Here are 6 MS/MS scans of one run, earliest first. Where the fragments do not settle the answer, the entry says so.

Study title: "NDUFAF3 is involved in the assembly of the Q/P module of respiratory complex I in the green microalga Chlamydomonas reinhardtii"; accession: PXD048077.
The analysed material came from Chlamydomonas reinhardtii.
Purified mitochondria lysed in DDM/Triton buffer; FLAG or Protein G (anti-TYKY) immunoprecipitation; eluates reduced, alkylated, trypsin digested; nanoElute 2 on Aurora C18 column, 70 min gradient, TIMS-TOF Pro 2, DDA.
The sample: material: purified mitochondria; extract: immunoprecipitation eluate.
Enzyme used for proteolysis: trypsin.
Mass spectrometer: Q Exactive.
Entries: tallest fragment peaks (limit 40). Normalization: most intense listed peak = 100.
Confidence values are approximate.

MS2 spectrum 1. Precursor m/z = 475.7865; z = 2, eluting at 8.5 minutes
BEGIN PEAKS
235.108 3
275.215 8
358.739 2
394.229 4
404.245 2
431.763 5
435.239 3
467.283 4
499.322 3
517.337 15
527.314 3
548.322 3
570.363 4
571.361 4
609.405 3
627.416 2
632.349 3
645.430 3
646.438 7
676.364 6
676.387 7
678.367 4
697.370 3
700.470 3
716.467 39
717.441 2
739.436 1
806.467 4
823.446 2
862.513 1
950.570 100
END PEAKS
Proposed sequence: AYAKLEKK (prob. 0.99)
Labelled peaks: 235.108 b2, 358.739 y6++, 404.245 y3, 431.763 y7-NH3++, 467.283 prec-NH3++, 499.322 y4-H2O, 517.337 y4, 627.416 y5-H2O, 645.430 y5, 676.364 b6, 716.467 y6, 862.513 y7-NH3, 950.570 prec

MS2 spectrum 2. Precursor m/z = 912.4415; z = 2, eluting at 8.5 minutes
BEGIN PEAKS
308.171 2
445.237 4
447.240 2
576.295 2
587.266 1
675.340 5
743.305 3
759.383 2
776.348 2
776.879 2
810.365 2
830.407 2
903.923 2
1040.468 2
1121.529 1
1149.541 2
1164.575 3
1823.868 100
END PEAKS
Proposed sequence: LGHHGTGDSTSVTGGGKQQ (prob. 0.60)
Labelled peaks: 308.171 b3, 445.237 b4, 675.340 y7, 830.407 b18-H2O++, 903.923 prec-NH3++, 1121.529 a12, 1149.541 b12, 1823.868 prec

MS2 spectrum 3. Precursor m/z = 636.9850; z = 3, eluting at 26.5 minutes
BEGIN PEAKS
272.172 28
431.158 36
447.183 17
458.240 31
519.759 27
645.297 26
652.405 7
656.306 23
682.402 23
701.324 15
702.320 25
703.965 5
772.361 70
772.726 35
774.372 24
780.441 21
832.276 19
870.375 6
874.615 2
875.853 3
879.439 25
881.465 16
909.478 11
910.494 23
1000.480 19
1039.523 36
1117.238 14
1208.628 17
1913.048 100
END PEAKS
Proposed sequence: RGPVQLEEEVAGDADAPR (prob. 0.90)
Labelled peaks: 272.172 y2, 458.240 y4, 519.759 b9++, 701.324 y7, 772.361 y8, 780.441 b7, 909.478 b8, 1000.480 y10, 1208.628 b11

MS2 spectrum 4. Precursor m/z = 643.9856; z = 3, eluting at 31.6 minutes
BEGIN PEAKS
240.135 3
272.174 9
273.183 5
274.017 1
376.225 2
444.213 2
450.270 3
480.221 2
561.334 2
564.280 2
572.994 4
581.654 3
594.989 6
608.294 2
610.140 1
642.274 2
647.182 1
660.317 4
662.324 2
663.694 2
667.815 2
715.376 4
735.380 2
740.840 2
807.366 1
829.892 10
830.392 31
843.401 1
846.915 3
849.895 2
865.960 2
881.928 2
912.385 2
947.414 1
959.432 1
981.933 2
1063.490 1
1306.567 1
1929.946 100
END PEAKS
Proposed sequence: (pyro)-QKPIFDMKDESQIDPR (prob. 0.90)
Labelled peaks: 240.135 b2, 272.174 y2, 450.270 b4, 480.221 y8++, 608.294 b10++, 715.376 y6, 740.840 y12++, 829.892 b14++, 843.401 b7, 959.432 y8, 1929.946 prec

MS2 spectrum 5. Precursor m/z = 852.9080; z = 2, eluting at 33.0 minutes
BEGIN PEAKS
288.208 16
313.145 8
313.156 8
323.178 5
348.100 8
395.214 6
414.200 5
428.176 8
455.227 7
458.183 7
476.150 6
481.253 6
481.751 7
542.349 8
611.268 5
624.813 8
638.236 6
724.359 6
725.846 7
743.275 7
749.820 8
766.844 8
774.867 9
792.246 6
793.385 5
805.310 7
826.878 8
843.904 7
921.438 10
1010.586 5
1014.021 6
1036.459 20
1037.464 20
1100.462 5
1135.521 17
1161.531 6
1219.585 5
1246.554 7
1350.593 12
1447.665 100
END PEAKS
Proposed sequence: GVTPNTVDENMMQLR (prob. 0.99)
Labelled peaks: 288.208 y2, 414.200 internal-TPNT, 774.867 y13++, 843.904 prec-H2O++, 921.438 y7, 1036.459 y8, 1037.464 y8 M+1, 1135.521 y9, 1350.593 y11, 1447.665 y12

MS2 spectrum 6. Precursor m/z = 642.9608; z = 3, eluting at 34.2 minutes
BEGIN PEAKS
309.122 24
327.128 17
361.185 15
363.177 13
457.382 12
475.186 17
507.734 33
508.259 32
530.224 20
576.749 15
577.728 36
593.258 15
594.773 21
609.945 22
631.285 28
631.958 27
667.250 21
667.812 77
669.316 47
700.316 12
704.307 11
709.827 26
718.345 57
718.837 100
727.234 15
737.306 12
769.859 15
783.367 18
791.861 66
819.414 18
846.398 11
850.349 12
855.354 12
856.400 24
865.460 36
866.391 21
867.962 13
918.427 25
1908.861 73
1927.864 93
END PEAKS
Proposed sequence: ESQFTFDDHQAIFEGR (prob. 0.90)
Labelled peaks: 327.128 b3-H2O, 361.185 y3, 475.186 b4-NH3, 508.259 y4, 593.258 b5, 667.812 y11++, 709.827 y12-NH3++, 718.345 y12++, 783.367 y13-NH3++, 791.861 y13++, 855.354 b7